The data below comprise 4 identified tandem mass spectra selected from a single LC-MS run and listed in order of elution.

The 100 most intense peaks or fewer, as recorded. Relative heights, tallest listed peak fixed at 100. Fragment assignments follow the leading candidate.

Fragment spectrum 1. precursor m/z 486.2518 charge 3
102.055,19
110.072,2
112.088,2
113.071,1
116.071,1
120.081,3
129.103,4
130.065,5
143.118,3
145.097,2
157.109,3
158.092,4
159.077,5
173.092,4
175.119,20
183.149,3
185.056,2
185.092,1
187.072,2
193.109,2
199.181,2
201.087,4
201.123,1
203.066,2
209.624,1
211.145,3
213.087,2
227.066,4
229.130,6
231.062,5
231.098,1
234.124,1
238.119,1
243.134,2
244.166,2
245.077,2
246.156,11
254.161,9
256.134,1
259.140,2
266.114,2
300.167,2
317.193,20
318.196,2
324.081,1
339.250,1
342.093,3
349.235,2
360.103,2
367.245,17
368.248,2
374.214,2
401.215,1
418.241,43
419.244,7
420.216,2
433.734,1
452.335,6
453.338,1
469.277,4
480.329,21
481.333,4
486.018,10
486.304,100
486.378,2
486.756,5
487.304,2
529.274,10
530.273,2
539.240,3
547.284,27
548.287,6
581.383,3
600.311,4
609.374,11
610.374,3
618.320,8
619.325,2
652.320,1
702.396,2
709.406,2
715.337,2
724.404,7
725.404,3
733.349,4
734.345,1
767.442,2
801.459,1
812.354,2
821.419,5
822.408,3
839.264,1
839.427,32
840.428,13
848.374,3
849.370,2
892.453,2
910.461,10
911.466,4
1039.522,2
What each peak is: y4 at 418.24 | b7 at 839.43 | y5 at 547.28 | b4 at 480.33 | y3 at 317.19 | y1 at 175.12 | immonium E at 102.06 | b3 at 367.25 | b7 iso1 at 840.43 | b5 at 609.37 | y2 at 246.16 | y5-H2O at 529.27 | b8 at 910.46 | b2 at 254.16 | y6 at 618.32 | b6 at 724.40 | y4 iso1 at 419.24 | a4 at 452.34 | y5 iso1 at 548.29 | y2-NH3 at 229.13 | DD internal at 231.06 | DA-CO internal at 159.08 | b7-H2O at 821.42 | b8 iso1 at 911.47 | TA internal at 173.09 | y7 at 733.35 | y6-H2O at 600.31 | b4 iso1 at 481.33 | y1-NH3 at 158.09 | AE internal at 201.09 | ED-H2O internal at 227.07 | y8 at 848.37 | b6 iso1 at 725.40 | y1-H2O at 157.11 | PL-CO internal at 183.15 | b5 iso1 at 610.37 | PL internal at 211.15 | EDD-H2O internal at 342.09 | y3 iso1 at 318.20 | DA internal at 187.07 | immonium R-NH3 at 112.09 | b8-H2O at 892.45 | b3 iso1 at 368.25 | DD-CO internal at 203.07 | y5-H2O iso1 at 530.27 | y6 iso1 at 619.33 | b7++ at 420.22 | ED internal at 245.08 | ET-H2O internal at 213.09 | TA-CO internal at 145.10 | y7-H2O at 715.34 | LE internal at 243.13 | y8 iso1 at 849.37 | b3-H2O at 349.24 | y3-NH3 at 300.17 | EDD internal at 360.10 | a3 at 339.25 | y4++ at 209.62 | y4-NH3 at 401.22 | a4 iso1 at 453.34 | ET internal at 231.10
Potential peptides:
  RPLLEDDAETAAR, probability 0.99

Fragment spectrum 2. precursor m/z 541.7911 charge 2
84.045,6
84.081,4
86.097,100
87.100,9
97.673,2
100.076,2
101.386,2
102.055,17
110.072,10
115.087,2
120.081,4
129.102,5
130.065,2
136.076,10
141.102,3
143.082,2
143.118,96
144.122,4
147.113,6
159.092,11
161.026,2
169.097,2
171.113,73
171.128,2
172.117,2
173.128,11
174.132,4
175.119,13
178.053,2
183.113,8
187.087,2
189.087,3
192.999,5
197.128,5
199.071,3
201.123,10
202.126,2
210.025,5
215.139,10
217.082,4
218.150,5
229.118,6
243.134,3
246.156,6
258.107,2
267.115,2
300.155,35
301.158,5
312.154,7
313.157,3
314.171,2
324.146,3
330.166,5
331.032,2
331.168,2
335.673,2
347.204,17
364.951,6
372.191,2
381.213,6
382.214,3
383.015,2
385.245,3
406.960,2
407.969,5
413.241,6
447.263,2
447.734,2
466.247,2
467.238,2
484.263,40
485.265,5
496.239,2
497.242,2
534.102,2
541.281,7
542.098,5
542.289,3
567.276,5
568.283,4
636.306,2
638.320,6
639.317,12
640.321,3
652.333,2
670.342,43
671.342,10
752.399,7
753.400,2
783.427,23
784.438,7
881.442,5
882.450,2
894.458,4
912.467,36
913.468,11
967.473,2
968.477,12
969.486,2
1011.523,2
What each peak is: immonium L/I at 86.10 | a2 at 143.12 | b2 at 171.11 | y5 at 670.34 | y4 at 484.26 | y7 at 912.47 | b3 at 300.16 | y6 at 783.43 | y3 at 347.20 | immonium E at 102.06 | y1 at 175.12 | y7 iso1 at 913.47 | immonium W at 159.09 | immonium H at 110.07 | y5 iso1 at 671.34 | EL-CO internal at 215.14 | immonium L/I iso1 at 87.10 | VE internal at 229.12 | y2 at 246.16 | b4 at 413.24 | immonium E-H2O at 84.05 | y4 iso1 at 485.27 | b3 iso1 at 301.16 | y7-H2O at 894.46 | a2 iso1 at 144.12 | EL internal at 243.13 | WH internal at 324.15 | a4 at 385.25 | y5++ at 335.67 | y4-NH3 at 467.24 | b2 iso1 at 172.12 | y7-H2O++ at 447.73 | y4-H2O at 466.25 | y5-H2O at 652.33
Potential peptides:
  AVELWHTAR, probability 0.99
Probable second peptide in the scan: ISEIAADYAK, 2+, precursor 540.78. Ions: y1 at 147.11 | b2 at 201.12 | y2 at 218.15 | b3 at 330.17 | y3 at 381.21 | y4 at 496.24 | y5 at 567.28 | y9 at 967.47

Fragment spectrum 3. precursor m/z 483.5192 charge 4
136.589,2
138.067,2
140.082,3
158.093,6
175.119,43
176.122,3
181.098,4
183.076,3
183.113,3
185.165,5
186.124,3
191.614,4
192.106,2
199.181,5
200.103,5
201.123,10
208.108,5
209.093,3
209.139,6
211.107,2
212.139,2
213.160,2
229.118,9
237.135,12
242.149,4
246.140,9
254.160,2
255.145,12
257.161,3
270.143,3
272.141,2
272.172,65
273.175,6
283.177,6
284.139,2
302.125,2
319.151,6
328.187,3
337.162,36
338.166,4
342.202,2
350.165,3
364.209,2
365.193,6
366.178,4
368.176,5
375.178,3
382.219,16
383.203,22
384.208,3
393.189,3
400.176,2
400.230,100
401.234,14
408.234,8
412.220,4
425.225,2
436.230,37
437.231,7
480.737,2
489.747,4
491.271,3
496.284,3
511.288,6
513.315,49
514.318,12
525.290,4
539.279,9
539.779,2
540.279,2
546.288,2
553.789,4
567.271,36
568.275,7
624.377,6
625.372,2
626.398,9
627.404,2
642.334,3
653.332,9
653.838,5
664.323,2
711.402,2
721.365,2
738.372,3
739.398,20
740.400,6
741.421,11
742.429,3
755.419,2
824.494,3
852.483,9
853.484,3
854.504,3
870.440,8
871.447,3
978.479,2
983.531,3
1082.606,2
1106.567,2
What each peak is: y3 at 400.23 | y2 at 272.17 | y4 at 513.32 | y1 at 175.12 | b4 at 436.23 | b3 at 337.16 | b5 at 567.27 | y3-NH3 at 383.20 | y3-H2O at 382.22 | y3 iso1 at 401.23 | y2-NH3 at 255.15 | y4 iso1 at 514.32 | HV internal at 237.14 | y6 at 741.42 | EV-CO internal at 201.12 | y5 at 626.40 | b10++ at 539.28 | b12++ at 653.33 | EV internal at 229.12 | a4 at 408.23 | b5 iso1 at 568.28 | b4 iso1 at 437.23 | b3-H2O at 319.15 | PGK internal at 283.18 | y1-NH3 at 158.09 | PGKEV internal at 511.29 | QHV internal at 365.19 | y2 iso1 at 273.18 | HV-CO internal at 209.14 | b12++ iso1 at 653.84 | VL-CO internal at 185.17 | HVM internal at 368.18 | b2 at 200.10 | b9++ at 489.75 | b3 iso1 at 338.17 | IQ internal at 242.15 | PGKE internal at 412.22 | VLD internal at 328.19 | y4++ at 257.16 | b2-NH3 at 183.08 | y3-NH3 iso1 at 384.21 | y6 iso1 at 742.43 | y4-NH3 at 496.28 | GK internal at 186.12 | y7 at 854.50 | y1 iso1 at 176.12 | VL internal at 213.16 | b6 at 664.32 | b10++ iso1 at 539.78 | y11-H2O++ at 625.37 | y2++ at 136.59 | b10++ iso2 at 540.28 | y2-H2O at 254.16 | EV-H2O internal at 211.11 | b9 at 978.48 | y5 iso1 at 627.40 | b9-H2O++ at 480.74 | EVL internal at 342.20 | b5++ at 284.14 | b8++ at 425.23 | y3-NH3++ at 192.11
Potential peptides:
  AQHVMPGKEVLDLIQPR, probability 0.99

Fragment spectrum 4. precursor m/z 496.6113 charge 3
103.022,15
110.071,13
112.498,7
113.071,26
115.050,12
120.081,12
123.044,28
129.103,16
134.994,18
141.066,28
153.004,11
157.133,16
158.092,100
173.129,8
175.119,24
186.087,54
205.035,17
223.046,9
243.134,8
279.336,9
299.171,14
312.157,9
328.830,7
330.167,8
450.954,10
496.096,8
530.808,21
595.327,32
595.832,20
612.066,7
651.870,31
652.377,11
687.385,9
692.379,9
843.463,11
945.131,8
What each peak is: a2 at 158.09 | b2 at 186.09 | y10++ at 595.33 | y11++ at 651.87 | y1 at 175.12 | y9++ at 530.81 | y10++ iso1 at 595.83 | b3 at 299.17 | y11++ iso1 at 652.38 | y7-NH3 at 843.46 | y12++ at 687.39 | LES-H2O internal at 312.16 | LES internal at 330.17 | LE internal at 243.13
Potential peptides:
  NALESLLSVTRER, probability 0.90

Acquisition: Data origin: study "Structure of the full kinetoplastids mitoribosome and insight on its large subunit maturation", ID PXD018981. Organisms in this study: Leishmania tarentolae and Trypanosoma cruzi cruzi. Proteolytic enzyme: trypsin. The instrument was Q Exactive, and the fragmentation method was HCD.